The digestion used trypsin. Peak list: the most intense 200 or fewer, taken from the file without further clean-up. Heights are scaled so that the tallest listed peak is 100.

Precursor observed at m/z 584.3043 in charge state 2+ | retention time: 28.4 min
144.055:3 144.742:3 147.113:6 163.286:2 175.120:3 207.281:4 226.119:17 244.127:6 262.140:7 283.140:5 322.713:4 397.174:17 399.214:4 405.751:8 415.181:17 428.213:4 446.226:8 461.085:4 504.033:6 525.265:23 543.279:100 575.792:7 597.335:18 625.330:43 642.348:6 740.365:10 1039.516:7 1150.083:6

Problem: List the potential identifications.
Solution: KDGPQVPPSDK
Estimated confidence: 99%

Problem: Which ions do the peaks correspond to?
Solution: 543.279 y5; 625.330 b6; 525.265 y5-H2O; 597.335 a6; 226.119 b2-H2O; 397.174 internal PPSD; 446.226 y4; 1039.516 y10; 575.792 precursor-NH3 2+; 262.140 y2; 642.348 y6; 147.113 y1; 244.127 b2; 283.140 b3-H2O; 428.213 y4-H2O

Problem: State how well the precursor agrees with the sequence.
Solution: The calculated value is m/z 584.3039, and the resulting error is +0.8 ppm.